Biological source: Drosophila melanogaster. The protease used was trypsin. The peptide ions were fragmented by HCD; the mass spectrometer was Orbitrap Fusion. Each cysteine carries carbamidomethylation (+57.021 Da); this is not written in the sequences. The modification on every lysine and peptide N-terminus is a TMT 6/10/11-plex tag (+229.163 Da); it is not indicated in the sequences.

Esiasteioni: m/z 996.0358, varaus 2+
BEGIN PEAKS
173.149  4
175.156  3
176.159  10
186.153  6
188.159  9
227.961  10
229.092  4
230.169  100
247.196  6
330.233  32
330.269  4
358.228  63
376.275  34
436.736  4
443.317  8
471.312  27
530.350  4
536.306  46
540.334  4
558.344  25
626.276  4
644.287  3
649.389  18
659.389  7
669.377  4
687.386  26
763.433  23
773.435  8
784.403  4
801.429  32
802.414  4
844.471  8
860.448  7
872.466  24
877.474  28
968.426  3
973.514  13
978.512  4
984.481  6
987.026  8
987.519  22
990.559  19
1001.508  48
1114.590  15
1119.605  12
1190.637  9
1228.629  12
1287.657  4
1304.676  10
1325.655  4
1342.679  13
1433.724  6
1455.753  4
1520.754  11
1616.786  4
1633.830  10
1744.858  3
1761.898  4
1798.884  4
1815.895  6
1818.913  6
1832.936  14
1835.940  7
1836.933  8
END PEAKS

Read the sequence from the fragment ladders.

Precursor m/z 996.0358 at 2+ works out to 1990.057 Da neutral mass.

From the C-terminus, the y series, with water plus one proton (19.018) as its origin:
y1 376.275: +357.257 = K(+229.16)
y2 536.306: +160.031 = C(+57.02)
y3 649.389: +113.083 = L/I
y4 763.433: +114.044 = N
y5 877.474: +114.041 = N
y6 990.559: +113.085 = L/I
y7 1119.605: +129.046 = E
y8 1190.637: +71.032 = A
y9 1304.676: +114.039 = N
y10 1433.724: +129.048 = E
y11 1520.754: +87.030 = S
y12 1633.830: +113.076 = L/I
Spacing between the final y ion and MH+: 357.23 = Q with the terminal +229.16

Start at 1.007 (a proton) and follow the b series from the N-terminus:
b1 358.228: +357.221 = Q with the terminal +229.16
b2 471.312: +113.084 = L/I
b3 558.344: +87.032 = S
b4 687.386: +129.042 = E
b5 801.429: +114.043 = N
b6 872.466: +71.037 = A
b7 1001.508: +129.042 = E
b8 1114.590: +113.082 = L/I
b9 1228.629: +114.039 = N
b10 1342.679: +114.050 = N
b11 1455.753: +113.074 = L/I
Remainder from the last b ion to MH+ minus water: 517.30 = maybe C(+57.02) + K(+229.16); order not shown

The peptide matched here is QLSENAEINNLCK; its mass is calculated as 1990.056 Da. Telling L from I takes more than these masses.

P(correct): 0.99
Peaks accounted for: y1 = 376.275, y2 = 536.306, y3 = 649.389, y4 = 763.433, y5 = 877.474, y6 = 990.559, y7 = 1119.605, y8 = 1190.637, y9 = 1304.676, y10 = 1433.724, y11 = 1520.754, y12 = 1633.830, b1 = 358.228, b2 = 471.312, b3 = 558.344, b4 = 687.386, b5 = 801.429, b6 = 872.466, b7 = 1001.508, b8 = 1114.590, b9 = 1228.629, b10 = 1342.679, b11 = 1455.753, y5-NH3 = 860.448, y9-NH3 = 1287.657, b3-H2O = 540.334, b4-H2O = 669.377, b5-NH3 = 784.403, b7-NH3 = 984.481, b10-NH3 = 1325.655, a1 = 330.233, a2 = 443.317, a3 = 530.350, a4 = 659.389, a5 = 773.435, a6 = 844.471, a7 = 973.514, precursor-H2O 2+ = 987.026, precursor-NH3 2+ = 987.519, internal NN = 229.092, intact tag = 230.169